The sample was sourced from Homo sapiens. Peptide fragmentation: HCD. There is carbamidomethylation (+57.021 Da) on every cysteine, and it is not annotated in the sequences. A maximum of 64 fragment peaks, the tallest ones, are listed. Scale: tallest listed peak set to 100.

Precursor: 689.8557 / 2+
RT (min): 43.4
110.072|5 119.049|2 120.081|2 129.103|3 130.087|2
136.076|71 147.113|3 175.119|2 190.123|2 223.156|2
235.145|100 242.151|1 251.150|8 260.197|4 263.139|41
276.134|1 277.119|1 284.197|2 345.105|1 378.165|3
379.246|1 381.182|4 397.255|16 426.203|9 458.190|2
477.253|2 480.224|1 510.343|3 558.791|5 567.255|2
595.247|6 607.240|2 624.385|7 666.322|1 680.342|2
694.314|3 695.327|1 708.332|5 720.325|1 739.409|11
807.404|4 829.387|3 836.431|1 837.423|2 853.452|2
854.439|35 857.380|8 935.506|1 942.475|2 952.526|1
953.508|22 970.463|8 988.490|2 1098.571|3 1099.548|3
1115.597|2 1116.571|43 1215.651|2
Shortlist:
#1 YVYVDN(+0.98)NIHLK | 0.95
Precursor error: +2.9 ppm; Cleavages seen: 9 of 10; From protein: Leucine-rich repeat-containing protein 28 (LRRC28, Q86X40); Protein's organism: Homo sapiens; Precursor neutral mass: 1377.697 Da
Annotated peaks:
a2	235.145
imm. Y	136.076
y9	1116.571
b2	263.139
y7	854.439
y8	953.508
y3	397.255
y6	739.409
b3	426.203
internal IH	251.150
y5	624.385
imm. H	110.072
y9^2	558.791
y2	260.197
y1-18	129.103
y4	510.343
internal YVD	378.165
y1	147.113
y9-17	1099.548
y1-17	130.087
internal IH-28	223.156
y8^2	477.253
internal DN(+0.98)NI	458.190
internal N(+0.98)NIH	480.224
internal DN(+0.98)N	345.105
y7-18	836.431
y3-18	379.246